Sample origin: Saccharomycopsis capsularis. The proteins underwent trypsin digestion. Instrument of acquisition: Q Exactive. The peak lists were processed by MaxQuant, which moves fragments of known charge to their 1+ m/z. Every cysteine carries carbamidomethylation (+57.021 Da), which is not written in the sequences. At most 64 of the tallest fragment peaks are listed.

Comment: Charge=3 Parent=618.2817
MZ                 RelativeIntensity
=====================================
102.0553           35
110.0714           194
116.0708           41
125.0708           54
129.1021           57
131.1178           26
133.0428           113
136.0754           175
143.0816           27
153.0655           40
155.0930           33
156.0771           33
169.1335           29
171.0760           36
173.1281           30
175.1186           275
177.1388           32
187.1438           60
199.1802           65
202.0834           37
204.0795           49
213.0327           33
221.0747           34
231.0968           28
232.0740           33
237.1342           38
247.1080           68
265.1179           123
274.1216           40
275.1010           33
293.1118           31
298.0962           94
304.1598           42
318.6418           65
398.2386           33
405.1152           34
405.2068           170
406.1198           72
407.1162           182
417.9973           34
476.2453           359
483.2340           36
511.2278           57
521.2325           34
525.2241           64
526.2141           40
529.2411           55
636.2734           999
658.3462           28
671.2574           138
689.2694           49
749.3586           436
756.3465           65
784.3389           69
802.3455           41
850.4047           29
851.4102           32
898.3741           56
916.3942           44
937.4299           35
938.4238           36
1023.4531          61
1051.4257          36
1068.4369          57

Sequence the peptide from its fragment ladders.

Since the precursor at m/z 618.2817 has charge 3+, its neutral mass is 1851.823 Da.

From the C-terminus, the y series, with water plus one proton (19.018) as its origin:
y1 175.1186: +156.1008 = R
y2 304.1598: +129.0412 = E
y3 405.2068: +101.0470 = T
y4 476.2453: +71.0385 = A
y5 636.2734: +160.0281 = C(+57.02)
y6 749.3586: +113.0852 = L/I
y7 850.4047: +101.0461 = T
y8 937.4299: +87.0252 = S
Last y -> MH+ (whole peptide): 915.40 = an unresolved gap

Reading the b ions from the N-terminus, with a proton (1.007) as the start:
b2 293.1118: +292.1045 = a mass that would fit E + Y
b4 529.2411: +236.1293 = a mass that would fit H + V
b5 689.2694: +160.0283 = C(+57.02)
b6 802.3455: +113.0761 = L/I
b7 916.3942: +114.0487 = N

Partial sequence: [gap 292.1045][gap 236.1293]CLNSTLCATER. L stands for leucine or isoleucine, which have the same mass.

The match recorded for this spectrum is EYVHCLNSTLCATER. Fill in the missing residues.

EY accounts for the 292.1045 gap (calc. 292.106).
VH accounts for the 236.1293 gap (calc. 236.127).
Peptide mass: 1851.824 Da (calculated).

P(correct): 99%
What each peak is: 175.12: y1 | 304.16: y2 | 405.21: y3 | 476.25: y4 | 636.27: y5 | 318.64: y5²⁺ | 749.36: y6 | 850.40: y7 | 937.43: y8 | 293.11: b2 | 529.24: b4 | 689.27: b5 | 802.35: b6 | 916.39: b7 | 275.10: b2-H2O | 511.23: b4-H2O | 671.26: b5-H2O | 784.34: b6-H2O | 898.37: b7-H2O | 102.06: a1 | 265.12: a2 | 202.08: int(NS) | 204.08: int(CA-CO) | 231.10: int(TE) | 232.07: int(CA) | 237.13: int(VH) | 274.12: int(CL) | 298.10: int(HC) | 525.22: int(HCLN) | 110.07: immonium H | 133.04: immonium C(cam) | 136.08: immonium Y | 851.41: y7 13C